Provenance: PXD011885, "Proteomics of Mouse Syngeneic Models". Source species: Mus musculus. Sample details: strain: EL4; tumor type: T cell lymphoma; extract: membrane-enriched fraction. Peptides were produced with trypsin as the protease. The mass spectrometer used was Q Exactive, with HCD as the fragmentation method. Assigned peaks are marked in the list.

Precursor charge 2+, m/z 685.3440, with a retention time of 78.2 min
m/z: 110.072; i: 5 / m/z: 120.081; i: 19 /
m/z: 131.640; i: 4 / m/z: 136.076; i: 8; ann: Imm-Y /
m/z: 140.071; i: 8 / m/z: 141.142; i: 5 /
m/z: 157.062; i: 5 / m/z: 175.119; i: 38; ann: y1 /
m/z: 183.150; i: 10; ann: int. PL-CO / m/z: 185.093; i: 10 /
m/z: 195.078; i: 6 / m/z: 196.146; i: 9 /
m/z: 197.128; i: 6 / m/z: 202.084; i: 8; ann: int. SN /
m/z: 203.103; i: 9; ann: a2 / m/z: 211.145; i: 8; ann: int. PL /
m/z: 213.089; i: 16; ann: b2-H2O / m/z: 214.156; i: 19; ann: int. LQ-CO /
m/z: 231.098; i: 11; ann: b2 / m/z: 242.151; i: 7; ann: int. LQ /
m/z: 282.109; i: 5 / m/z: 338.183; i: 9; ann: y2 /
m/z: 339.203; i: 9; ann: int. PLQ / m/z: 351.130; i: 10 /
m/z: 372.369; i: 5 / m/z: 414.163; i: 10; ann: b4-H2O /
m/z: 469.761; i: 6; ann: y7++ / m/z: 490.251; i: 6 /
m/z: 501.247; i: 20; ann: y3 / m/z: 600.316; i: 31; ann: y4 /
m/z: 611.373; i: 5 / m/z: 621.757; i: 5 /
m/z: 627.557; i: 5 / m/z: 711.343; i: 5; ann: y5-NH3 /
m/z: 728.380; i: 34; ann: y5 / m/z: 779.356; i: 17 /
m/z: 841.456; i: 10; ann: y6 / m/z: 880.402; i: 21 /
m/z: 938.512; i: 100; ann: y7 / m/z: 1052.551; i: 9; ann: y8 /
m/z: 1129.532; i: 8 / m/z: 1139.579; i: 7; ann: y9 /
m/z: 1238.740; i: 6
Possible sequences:
1) ETSNPLQVYYR | confident, 99%
Modified residues: none
Chemical formula: C61H92N16O20
Calculated monoisotopic mass: 1368.6674 Da
Error: +4.4 ppm
Matched intensity: 69%
Backbone bonds with an ion: 9 of 10
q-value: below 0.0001
Protein match: T-cell surface glycoprotein CD3 gamma chain (Cd3g, P11942)
Species: Mus musculus
Neutral mass: 1368.673 Da
Order taken from the database: E1-T2